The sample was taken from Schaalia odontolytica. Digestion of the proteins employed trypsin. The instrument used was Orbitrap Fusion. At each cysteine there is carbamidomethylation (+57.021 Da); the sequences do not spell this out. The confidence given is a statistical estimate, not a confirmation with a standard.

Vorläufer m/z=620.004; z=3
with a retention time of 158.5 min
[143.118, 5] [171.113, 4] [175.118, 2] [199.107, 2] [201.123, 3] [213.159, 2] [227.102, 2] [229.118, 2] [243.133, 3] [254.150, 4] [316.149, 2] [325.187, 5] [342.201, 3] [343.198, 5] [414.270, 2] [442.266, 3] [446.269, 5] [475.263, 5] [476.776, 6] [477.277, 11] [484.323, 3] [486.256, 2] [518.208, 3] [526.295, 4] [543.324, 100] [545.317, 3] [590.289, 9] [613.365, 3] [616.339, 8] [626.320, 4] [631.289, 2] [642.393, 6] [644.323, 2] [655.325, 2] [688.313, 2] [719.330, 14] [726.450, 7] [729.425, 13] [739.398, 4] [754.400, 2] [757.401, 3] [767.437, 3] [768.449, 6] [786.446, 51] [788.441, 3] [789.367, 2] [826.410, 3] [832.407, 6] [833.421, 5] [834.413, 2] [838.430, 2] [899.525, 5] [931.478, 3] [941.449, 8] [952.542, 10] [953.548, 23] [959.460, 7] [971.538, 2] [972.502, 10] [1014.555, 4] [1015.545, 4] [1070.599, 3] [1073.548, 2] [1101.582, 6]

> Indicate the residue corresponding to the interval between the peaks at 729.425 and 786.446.
For a gap of 57.021, the match is glycine (G), with residue mass 57.021.

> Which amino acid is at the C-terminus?
Arginine, i.e. R.

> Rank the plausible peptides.
GLTAVSDLSDIGSVPSIAR [confident]

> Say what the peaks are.
a2 = 143.12 | b2 = 171.11 | y1 = 175.12 | internal-LS = 201.12 | internal-DL = 229.12 | b3-18 = 254.15 | internal-SDL = 316.15 | b4-18 = 325.19 | b4 = 343.20 | a5 = 414.27 | b5 = 442.27 | y4 = 446.27 | y5-17 = 526.30 | y5 = 543.32 | b7-18 = 626.32 | y6 = 642.39 | b7 = 644.32 | y7 = 729.43 | b8-18 = 739.40 | b8 = 757.40 | y8 = 786.45 | y9 = 899.53 | b10-18 = 941.45 | b10 = 959.46 | y10 = 1014.56 | y11 = 1101.58

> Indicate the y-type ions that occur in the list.
y1, y4, y5, y6, y7, y8, y9, y10 and y11.

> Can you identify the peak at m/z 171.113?
The signal at m/z 171.113 is annotated b2: the first 2 residues (GL), charge 1+.

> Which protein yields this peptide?
Ribonucleoside-diphosphate reductase (nrdE, A0A857A7L4), residues 445 to 463 (other genes whose proteins hold it: 2).

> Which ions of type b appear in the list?
b2, b4, b5, b7, b8 and b10.